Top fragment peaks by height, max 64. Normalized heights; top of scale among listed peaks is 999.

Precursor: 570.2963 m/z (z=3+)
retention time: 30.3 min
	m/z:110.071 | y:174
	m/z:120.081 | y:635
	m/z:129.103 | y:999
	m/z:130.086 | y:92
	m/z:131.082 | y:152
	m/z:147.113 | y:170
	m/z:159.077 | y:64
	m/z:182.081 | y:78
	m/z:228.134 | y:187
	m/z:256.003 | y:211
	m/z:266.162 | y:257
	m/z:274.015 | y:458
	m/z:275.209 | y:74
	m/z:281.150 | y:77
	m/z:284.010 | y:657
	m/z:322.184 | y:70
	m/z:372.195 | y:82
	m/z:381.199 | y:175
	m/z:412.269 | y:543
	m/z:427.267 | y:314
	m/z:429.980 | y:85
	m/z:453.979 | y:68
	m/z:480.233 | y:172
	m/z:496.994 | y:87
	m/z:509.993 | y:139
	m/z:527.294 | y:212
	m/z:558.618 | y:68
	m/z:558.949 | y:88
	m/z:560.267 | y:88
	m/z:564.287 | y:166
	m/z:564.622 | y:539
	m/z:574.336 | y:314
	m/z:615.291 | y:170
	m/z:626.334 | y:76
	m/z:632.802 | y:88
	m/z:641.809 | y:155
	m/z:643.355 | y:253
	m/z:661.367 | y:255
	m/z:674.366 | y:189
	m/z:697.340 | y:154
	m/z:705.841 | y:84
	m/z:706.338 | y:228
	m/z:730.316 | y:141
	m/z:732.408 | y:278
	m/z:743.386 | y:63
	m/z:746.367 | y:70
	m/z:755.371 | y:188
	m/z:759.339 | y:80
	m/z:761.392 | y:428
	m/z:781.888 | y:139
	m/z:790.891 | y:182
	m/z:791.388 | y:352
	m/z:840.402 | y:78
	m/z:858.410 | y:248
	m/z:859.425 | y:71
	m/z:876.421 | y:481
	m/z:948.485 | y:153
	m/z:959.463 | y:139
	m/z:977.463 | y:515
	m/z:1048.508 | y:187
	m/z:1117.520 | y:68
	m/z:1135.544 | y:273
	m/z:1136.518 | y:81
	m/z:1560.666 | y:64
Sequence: KAVGAFSATDSFDHKK
Chance of being right: 99%
Chemical formula: C76H117N21O24 | Calculated mass: 1707.8580 Da | Matched intensity: 73% | Bonds covered: 14 of 15 | Organism: Homo sapiens | Residues the ladder does not order: G4-A5
Fragment matches:
	m/z:110.071 | y:174 | id:imm H
	m/z:120.081 | y:635 | id:imm F
	m/z:129.103 | y:999 | id:y1-18
	m/z:130.086 | y:92 | id:y1-17
	m/z:131.082 | y:152 | id:internal-SA-28
	m/z:147.113 | y:170 | id:y1
	m/z:159.077 | y:64 | id:internal-SA
	m/z:182.081 | y:78 | id:unassigned
	m/z:228.134 | y:187 | id:internal-AVG
	m/z:256.003 | y:211 | id:unassigned
	m/z:266.162 | y:257 | id:internal-HK
	m/z:274.015 | y:458 | id:unassigned
	m/z:275.209 | y:74 | id:y2
	m/z:281.150 | y:77 | id:unassigned
	m/z:284.010 | y:657 | id:unassigned
	m/z:322.184 | y:70 | id:b7-18^2
	m/z:372.195 | y:82 | id:y6-18^2
	m/z:381.199 | y:175 | id:y6^2
	m/z:412.269 | y:543 | id:y3
	m/z:427.267 | y:314 | id:b5
	m/z:429.980 | y:85 | id:unassigned
	m/z:453.979 | y:68 | id:unassigned
	m/z:480.233 | y:172 | id:y8-18^2
	m/z:496.994 | y:87 | id:unassigned
	m/z:509.993 | y:139 | id:unassigned
	m/z:527.294 | y:212 | id:y4
	m/z:558.618 | y:68 | id:unassigned
	m/z:558.949 | y:88 | id:unassigned
	m/z:560.267 | y:88 | id:unassigned
	m/z:564.287 | y:166 | id:p-18^3
	m/z:564.622 | y:539 | id:p-17^3
	m/z:574.336 | y:314 | id:b6
	m/z:615.291 | y:170 | id:unassigned
	m/z:626.334 | y:76 | id:unassigned
	m/z:632.802 | y:88 | id:y11-18^2
	m/z:641.809 | y:155 | id:y11^2
	m/z:643.355 | y:253 | id:b7-18
	m/z:661.367 | y:255 | id:b7
	m/z:674.366 | y:189 | id:y5
	m/z:697.340 | y:154 | id:unassigned
	m/z:705.841 | y:84 | id:y13^2
	m/z:706.338 | y:228 | id:unassigned
	m/z:730.316 | y:141 | id:unassigned
	m/z:732.408 | y:278 | id:b8
	m/z:743.386 | y:63 | id:y6-18
	m/z:746.367 | y:70 | id:y14-18^2
	m/z:755.371 | y:188 | id:y14^2
	m/z:759.339 | y:80 | id:unassigned
	m/z:761.392 | y:428 | id:y6
	m/z:781.888 | y:139 | id:b15^2
	m/z:790.891 | y:182 | id:y15^2
	m/z:791.388 | y:352 | id:unassigned
	m/z:840.402 | y:78 | id:unassigned
	m/z:858.410 | y:248 | id:y7-18
	m/z:859.425 | y:71 | id:unassigned
	m/z:876.421 | y:481 | id:y7
	m/z:948.485 | y:153 | id:b10
	m/z:959.463 | y:139 | id:y8-18
	m/z:977.463 | y:515 | id:y8
	m/z:1048.508 | y:187 | id:y9
	m/z:1117.520 | y:68 | id:y10-18
	m/z:1135.544 | y:273 | id:y10
	m/z:1136.518 | y:81 | id:unassigned
	m/z:1560.666 | y:64 | id:unassigned

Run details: The sample is from Homo sapiens. Digestion: trypsin. Fragmentation technique: HCD.